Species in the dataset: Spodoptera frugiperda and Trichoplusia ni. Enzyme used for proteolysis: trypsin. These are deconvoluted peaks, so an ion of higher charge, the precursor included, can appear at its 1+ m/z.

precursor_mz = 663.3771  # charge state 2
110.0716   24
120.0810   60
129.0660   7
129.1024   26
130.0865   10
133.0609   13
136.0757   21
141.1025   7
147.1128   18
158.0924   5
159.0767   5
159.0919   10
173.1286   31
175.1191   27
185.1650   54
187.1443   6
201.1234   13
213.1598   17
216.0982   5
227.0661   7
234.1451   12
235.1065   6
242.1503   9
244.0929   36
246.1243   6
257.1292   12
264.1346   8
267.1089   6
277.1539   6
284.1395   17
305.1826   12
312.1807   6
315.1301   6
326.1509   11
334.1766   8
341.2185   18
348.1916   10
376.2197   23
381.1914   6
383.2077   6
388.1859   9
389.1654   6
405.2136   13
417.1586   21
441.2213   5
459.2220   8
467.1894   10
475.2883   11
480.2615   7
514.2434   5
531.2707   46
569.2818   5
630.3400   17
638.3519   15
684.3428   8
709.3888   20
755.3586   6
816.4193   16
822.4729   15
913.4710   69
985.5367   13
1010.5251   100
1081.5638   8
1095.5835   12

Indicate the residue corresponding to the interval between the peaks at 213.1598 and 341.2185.
The interval measures 128.0587 and matches glutamine (Q), residue mass 128.0586.

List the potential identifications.
VIQYLAYVAASK
Assignment confidence: almost certain, 99%

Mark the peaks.
147.11 = y(1)+ | 234.15 = y(2)+ | 305.18 = y(3)+ | 376.22 = y(4)+ | 475.29 = y(5)+ | 638.35 = y(6)+ | 709.39 = y(7)+ | 822.47 = y(8)+ | 985.54 = y(9)+ | 213.16 = b(2)+ | 341.22 = b(3)+ | 129.10 = y(1)-H2O+ | 130.09 = y(1)-NH3+ | 1095.58 = y(10)-H2O+ | 185.17 = a(2)+ | 242.15 = VAA internal | 334.18 = AYV internal | 348.19 = YLA internal | 405.21 = IQY internal | 136.08 = Y immonium